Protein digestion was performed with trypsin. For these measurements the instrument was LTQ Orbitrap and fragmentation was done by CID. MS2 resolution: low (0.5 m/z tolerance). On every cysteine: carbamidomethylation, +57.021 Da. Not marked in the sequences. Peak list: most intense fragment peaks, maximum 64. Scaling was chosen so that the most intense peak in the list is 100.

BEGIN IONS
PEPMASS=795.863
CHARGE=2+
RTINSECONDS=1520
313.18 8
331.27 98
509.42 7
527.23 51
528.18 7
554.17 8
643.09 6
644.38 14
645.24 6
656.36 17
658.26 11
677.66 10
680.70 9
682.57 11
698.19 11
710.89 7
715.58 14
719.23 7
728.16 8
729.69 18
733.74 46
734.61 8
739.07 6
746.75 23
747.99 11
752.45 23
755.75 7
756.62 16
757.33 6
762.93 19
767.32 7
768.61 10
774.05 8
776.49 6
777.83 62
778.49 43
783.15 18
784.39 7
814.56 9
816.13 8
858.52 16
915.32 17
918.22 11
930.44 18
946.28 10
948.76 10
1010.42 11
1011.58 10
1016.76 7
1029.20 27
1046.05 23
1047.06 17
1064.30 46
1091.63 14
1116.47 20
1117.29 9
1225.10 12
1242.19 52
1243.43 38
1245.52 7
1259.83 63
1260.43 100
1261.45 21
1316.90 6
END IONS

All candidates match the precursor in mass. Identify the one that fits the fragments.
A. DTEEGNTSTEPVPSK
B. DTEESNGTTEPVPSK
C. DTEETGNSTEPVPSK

Answer: B (DTEESNGTTEPVPSK). b and y ions matched: 8 for A, 12 for B and 8 for C.

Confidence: 99%
Explained peaks:
y(3)-H2O	313.18
y(3)	331.27
y(5)-H2O	509.42
y(5)	527.23
y(5) 13C	528.18
y(6)	656.36
b(6)-H2O	658.26
y(7)	757.33
b(8)-H2O	816.13
y(8)	858.52
y(9)	915.32
b(9)-NH3	918.22
y(10)	1029.20
b(10)	1064.30
y(11)	1116.47
y(11) 13C	1117.29
y(12)	1245.52
b(12)	1260.43
b(12) 13C	1261.45